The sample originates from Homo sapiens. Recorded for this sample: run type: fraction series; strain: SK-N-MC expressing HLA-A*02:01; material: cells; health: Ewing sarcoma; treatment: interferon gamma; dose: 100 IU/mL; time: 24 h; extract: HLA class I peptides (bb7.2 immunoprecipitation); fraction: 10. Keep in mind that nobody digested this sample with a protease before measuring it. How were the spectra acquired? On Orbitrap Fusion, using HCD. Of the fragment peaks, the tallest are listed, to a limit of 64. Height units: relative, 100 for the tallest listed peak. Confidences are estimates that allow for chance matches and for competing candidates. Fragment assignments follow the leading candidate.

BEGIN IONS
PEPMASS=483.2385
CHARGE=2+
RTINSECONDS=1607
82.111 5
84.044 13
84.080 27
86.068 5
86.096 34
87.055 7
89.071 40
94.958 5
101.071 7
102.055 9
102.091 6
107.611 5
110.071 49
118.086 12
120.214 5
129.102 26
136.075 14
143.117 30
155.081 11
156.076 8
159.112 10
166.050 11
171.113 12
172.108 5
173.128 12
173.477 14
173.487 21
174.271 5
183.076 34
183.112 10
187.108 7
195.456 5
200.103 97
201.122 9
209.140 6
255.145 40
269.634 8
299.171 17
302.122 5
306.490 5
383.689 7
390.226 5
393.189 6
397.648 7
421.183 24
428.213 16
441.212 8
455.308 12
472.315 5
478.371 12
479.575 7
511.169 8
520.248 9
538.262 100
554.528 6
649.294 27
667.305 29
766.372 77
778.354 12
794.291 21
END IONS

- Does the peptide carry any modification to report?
  No modifications to list.

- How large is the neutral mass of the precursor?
  A neutral mass of 964.462 Da follows from (m/z − 1.00728) × 2.

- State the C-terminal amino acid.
  Valine, symbol V.

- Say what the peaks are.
  118.09  y_1
255.15  y_2
441.21  y_4
538.26  y_5
269.63  y_5++
667.31  y_6
766.37  y_7
383.69  y_7++
200.10  b_2
299.17  b_3
428.21  b_4
520.25  y_5-H2O
649.29  y_6-H2O
183.08  b_2-NH3
172.11  a_2
155.08  int PG
421.18  int PGEH
84.04  Imm-E-H2O
101.07  Imm-Q
102.06  Imm-E
110.07  Imm-H

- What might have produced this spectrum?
  AQVEPGEHV (99%)